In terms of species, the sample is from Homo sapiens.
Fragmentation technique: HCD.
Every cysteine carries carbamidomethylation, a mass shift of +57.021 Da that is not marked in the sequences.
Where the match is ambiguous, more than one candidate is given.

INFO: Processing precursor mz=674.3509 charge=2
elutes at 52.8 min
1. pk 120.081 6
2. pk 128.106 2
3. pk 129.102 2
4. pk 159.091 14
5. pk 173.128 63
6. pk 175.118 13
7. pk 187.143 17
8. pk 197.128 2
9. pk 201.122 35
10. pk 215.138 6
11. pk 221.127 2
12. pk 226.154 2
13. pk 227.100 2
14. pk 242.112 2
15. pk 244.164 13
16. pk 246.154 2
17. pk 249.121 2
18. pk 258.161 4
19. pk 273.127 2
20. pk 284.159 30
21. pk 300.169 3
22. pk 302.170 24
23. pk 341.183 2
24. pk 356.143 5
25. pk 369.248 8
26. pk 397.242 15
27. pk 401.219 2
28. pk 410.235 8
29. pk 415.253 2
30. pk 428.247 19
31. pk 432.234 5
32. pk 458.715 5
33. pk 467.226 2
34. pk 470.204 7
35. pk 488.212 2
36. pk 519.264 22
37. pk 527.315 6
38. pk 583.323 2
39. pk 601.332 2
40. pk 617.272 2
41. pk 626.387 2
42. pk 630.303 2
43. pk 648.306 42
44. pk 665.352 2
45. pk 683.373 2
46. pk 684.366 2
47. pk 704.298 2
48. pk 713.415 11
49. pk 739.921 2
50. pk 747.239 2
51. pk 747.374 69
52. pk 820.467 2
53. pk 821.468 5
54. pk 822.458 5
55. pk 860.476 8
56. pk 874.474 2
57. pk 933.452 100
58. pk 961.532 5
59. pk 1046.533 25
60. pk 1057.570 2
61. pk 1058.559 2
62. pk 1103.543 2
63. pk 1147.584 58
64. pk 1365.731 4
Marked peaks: 175.118 is y1, 246.154 is y2, 432.234 is y3, 519.264 is y4, 648.306 is y5, 747.374 is y6, 933.452 is y7, 467.226 is y7²⁺, 1046.533 is y8, 1147.584 is y9, 201.122 is b2, 302.170 is b3, 415.253 is b4, 601.332 is b5, 458.715 is y7-NH3²⁺, 284.159 is b3-H2O, 397.242 is b4-H2O, 583.323 is b5-H2O, 173.128 is a2, 665.352 is precursor-H2O²⁺, 187.143 is internal-TL-CO, 197.128 is internal-TL-H2O, 215.138 is internal-TL, 300.169 is internal-LW, 401.219 is internal-TLW, 159.091 is imm(W)
Proposed peptide: TVTLWVESWAR
Confidence in the match: firm
Mods: none
Chemical formula: C63H94N16O17
Calculated monoisotopic mass: 1346.6983 Da
Precursor error: -8.2 ppm
Explained intensity: 78%
Backbone bonds with an ion: 9 of 10
Source protein: Interleukin-12 receptor subunit beta-1 (IL12RB1, P42701)
Precursor neutral mass: 1346.687 Da
Residues whose order the peaks leave open: T1-V2